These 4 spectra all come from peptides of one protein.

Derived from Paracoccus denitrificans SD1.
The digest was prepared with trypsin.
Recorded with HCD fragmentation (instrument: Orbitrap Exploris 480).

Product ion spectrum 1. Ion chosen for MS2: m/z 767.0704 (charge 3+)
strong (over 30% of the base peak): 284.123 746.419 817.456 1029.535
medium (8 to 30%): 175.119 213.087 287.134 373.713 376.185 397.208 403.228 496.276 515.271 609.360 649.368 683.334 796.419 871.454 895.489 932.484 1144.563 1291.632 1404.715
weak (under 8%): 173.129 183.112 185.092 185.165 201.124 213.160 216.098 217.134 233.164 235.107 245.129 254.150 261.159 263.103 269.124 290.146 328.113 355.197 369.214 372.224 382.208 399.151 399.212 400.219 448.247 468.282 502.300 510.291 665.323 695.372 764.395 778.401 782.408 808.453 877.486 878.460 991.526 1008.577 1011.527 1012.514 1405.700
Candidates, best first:
  LSAGAPADLVLFDPDAPFVLDR (high)
Annotation:
m/z 173.13: a2
m/z 175.12: y1
m/z 183.11: b2-H2O
m/z 185.09: internal DP-CO
m/z 185.17: internal LV-CO
m/z 201.12: b2
m/z 213.09: internal DP
m/z 213.16: internal LV
m/z 216.10: internal SAG
m/z 217.13: internal PF-CO
m/z 233.16: internal LF-CO
m/z 235.11: internal FD-CO
m/z 245.13: internal PF
m/z 254.15: b3-H2O
m/z 261.16: internal LF
m/z 263.10: internal FD
m/z 284.12: internal PAD
m/z 287.13: internal SAGA
m/z 290.15: y2
m/z 328.11: internal DPD
m/z 372.22: a5
m/z 373.71: y6²⁺
m/z 376.19: internal LFD
m/z 382.21: b5-H2O
m/z 397.21: internal PADL
m/z 399.15: internal DPDA
m/z 400.22: b5
m/z 403.23: y3
m/z 496.28: internal PADLV
m/z 502.30: y4
m/z 515.27: y9²⁺
m/z 609.36: internal PADLVL
m/z 649.37: y5
m/z 665.32: b8-H2O
m/z 683.33: b8
m/z 746.42: y6
m/z 796.42: b9
m/z 817.46: y7
m/z 877.49: b10-H2O
m/z 895.49: b10
m/z 932.48: y8
m/z 1008.58: b11
m/z 1011.53: y9-H2O
m/z 1012.51: y9-NH3
m/z 1029.54: y9
m/z 1144.56: y10
m/z 1291.63: y11
m/z 1404.72: y12

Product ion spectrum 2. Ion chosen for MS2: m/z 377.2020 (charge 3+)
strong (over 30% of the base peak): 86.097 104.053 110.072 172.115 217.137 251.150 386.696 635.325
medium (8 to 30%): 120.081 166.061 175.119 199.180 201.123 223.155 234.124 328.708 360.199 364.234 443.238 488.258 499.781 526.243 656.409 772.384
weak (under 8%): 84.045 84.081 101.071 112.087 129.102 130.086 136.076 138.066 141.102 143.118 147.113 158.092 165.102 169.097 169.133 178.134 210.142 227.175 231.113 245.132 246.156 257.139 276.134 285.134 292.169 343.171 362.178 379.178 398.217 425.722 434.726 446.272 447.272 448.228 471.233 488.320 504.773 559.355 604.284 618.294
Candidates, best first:
  MILHFQNAR (high)
Annotation:
m/z 84.05: immonium Q-NH3
m/z 86.10: immonium L/I
m/z 101.07: immonium Q
m/z 104.05: immonium M
m/z 110.07: immonium H
m/z 112.09: immonium R-NH3
m/z 120.08: immonium F
m/z 158.09: y1-NH3
m/z 175.12: y1
m/z 199.18: internal IL-CO
m/z 217.14: a2
m/z 223.16: internal LH-CO
m/z 227.18: internal IL
m/z 245.13: b2
m/z 246.16: y2
m/z 251.15: internal LH
m/z 257.14: internal HF-CO
m/z 276.13: internal FQ
m/z 285.13: internal HF
m/z 343.17: y3-NH3
m/z 360.20: y3
m/z 364.23: internal ILH
m/z 386.70: y6²⁺
m/z 398.22: internal LHF
m/z 434.73: y7-NH3²⁺
m/z 443.24: y7²⁺
m/z 471.23: y4-NH3
m/z 488.26: y4
m/z 499.78: y8²⁺
m/z 618.29: y5-NH3
m/z 635.33: y5
m/z 772.38: y6

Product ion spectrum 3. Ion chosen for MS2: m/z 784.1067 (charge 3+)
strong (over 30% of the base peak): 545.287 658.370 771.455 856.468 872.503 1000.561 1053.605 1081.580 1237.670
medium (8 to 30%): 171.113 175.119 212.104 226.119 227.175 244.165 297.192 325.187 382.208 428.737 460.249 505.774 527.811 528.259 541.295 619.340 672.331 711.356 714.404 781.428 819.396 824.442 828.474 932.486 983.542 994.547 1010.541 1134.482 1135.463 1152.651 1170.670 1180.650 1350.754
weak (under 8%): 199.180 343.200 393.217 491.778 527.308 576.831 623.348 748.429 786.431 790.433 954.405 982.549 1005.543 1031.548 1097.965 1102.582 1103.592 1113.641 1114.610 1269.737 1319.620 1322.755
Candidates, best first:
  RLPFAEAAPGAVGLQTLLPAAMR (high)
Annotation:
m/z 171.11: internal AV
m/z 175.12: y1
m/z 199.18: internal LL-CO
m/z 226.12: internal APG
m/z 227.18: internal LL
m/z 325.19: internal PGAV
m/z 343.20: internal LQT
m/z 382.21: internal PGAVG
m/z 393.22: b7²⁺
m/z 428.74: b8²⁺
m/z 491.78: y9-H2O²⁺
m/z 505.77: b10²⁺
m/z 528.26: y5-NH3
m/z 541.30: b11²⁺
m/z 545.29: y5
m/z 576.83: y11-H2O²⁺
m/z 619.34: b13²⁺
m/z 658.37: y6
m/z 771.46: y7
m/z 781.43: b16-H2O²⁺
m/z 790.43: b16²⁺
m/z 828.47: a8
m/z 856.47: b8
m/z 872.50: y8
m/z 982.55: y9-H2O
m/z 983.54: y9-NH3
m/z 1000.56: y9
m/z 1010.54: b10
m/z 1081.58: b11
m/z 1113.64: y10
m/z 1152.65: y11-H2O
m/z 1170.67: y11
m/z 1180.65: b12
m/z 1237.67: b13
m/z 1269.74: y12
m/z 1322.76: y13-H2O
m/z 1350.75: b14

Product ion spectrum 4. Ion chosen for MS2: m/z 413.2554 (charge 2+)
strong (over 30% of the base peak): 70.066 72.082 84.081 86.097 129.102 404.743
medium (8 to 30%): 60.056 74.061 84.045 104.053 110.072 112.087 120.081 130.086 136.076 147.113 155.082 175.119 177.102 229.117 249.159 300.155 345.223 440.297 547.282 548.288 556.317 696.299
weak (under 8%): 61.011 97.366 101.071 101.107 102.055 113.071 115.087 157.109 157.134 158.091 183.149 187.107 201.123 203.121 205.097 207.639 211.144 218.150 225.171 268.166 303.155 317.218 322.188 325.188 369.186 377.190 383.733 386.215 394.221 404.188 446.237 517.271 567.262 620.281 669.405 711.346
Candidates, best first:
  RLGLPGGR (high)
Annotation:
m/z 70.07: immonium P
m/z 86.10: immonium L/I
m/z 112.09: immonium R-NH3
m/z 157.11: y1-H2O
m/z 158.09: y1-NH3
m/z 175.12: y1
m/z 268.17: internal GLP
m/z 325.19: internal GLPG
m/z 369.19: y4-NH3
m/z 386.22: y4
m/z 404.74: parent-NH3²⁺
m/z 440.30: b4
m/z 556.32: y6
m/z 669.41: y7

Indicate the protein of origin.
Dihydroorotase (Pden_2554, A1B547).

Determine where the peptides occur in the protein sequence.
MILHFQNAR (1-9), RLPFAEAAPGAVGLQTLLPAAMR (313-335), RLGLPGGR (358-365), LSAGAPADLVLFDPDAPFVLDR (366-387).

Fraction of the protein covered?
They cover 15% of the protein, 62 of its 423 residues.